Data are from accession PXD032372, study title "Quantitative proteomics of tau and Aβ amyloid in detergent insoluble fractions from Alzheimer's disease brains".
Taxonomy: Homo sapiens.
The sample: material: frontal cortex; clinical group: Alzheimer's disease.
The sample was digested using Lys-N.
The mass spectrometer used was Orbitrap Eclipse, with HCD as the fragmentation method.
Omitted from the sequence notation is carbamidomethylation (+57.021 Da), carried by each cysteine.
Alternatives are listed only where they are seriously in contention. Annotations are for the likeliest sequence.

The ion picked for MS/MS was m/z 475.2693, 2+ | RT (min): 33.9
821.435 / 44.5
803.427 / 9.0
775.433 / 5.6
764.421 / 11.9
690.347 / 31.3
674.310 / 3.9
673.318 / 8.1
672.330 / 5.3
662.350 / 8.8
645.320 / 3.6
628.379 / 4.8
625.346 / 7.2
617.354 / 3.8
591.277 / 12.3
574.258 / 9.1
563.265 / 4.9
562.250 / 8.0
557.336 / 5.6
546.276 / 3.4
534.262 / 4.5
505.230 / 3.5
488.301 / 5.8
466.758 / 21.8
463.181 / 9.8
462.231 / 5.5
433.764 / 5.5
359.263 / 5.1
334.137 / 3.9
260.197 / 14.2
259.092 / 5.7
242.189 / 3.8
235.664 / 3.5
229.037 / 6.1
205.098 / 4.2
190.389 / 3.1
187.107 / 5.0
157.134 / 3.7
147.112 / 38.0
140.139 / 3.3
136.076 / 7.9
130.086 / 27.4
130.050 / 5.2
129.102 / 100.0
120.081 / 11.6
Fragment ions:
147.112,y1 +K
260.197,y2 +I
359.263,y3 +V
488.301,y4 +E
617.354,y5 +E
764.421,y6 +F
821.435,y7 +G
462.231,b4
591.277,b5 +E
690.347,b6 +V
803.427,b7 +I
129.102,y1-H2O
130.086,y1-NH3
574.258,b5-NH3
672.330,b6-H2O
673.318,b6-NH3
662.350,a6
775.433,a7
466.758,parent-NH3²⁺
205.098,GF internal
259.092,EE internal
334.137,GFE internal
463.181,GFEE internal
505.230,FEEV internal
120.081,imm F
Suggested sequence: KGFEEVIK, 99%
Modifications: none; Chemical formula: C44H72N10O13; Calculated monoisotopic mass: 948.5280 Da; Backbone bonds with an ion: 7 of 7; Source protein: Mitochondrial import receptor subunit TOM70 (TOMM70, O94826); Position in protein: 463-470; Precursor neutral mass: 948.524 Da; Order not shown by the fragments: none